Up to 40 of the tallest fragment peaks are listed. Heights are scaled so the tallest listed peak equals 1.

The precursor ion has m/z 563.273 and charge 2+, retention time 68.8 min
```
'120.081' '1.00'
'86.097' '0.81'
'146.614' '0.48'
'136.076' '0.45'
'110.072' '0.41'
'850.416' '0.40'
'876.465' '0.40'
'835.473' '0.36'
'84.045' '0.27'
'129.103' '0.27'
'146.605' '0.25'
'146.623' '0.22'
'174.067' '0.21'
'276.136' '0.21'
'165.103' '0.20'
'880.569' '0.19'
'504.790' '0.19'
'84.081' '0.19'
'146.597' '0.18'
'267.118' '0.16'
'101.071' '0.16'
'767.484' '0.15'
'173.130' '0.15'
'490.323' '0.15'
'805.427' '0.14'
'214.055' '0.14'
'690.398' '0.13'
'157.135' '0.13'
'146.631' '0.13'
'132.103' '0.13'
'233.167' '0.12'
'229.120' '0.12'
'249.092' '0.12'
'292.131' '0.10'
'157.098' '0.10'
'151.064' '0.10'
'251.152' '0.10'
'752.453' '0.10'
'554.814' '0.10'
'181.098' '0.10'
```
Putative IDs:
#1 FQGVEFHYV (confidence 60%)
#2 another sequence or form (confidence 40%)
Precursor neutral mass: 1124.531 Da
Marked peaks: 84.045: Imm-E-H2O | 101.071: Imm-Q | 110.072: Imm-H | 120.081: Imm-F | 136.076: Imm-Y | 276.136: b2 | 850.416: y7

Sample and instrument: The sample comes from Homo sapiens. Sample conditions: run type: fraction series; strain: SK-N-MC expressing HLA-A*02:01; material: cells; health: Ewing sarcoma; treatment: interferon gamma; dose: 100 IU/mL; time: 24 h; extract: HLA class I peptides (bb7.2 immunoprecipitation); fraction: 3. These peptides were analyzed without prior protease digestion. Data were collected with HCD fragmentation on Orbitrap Fusion.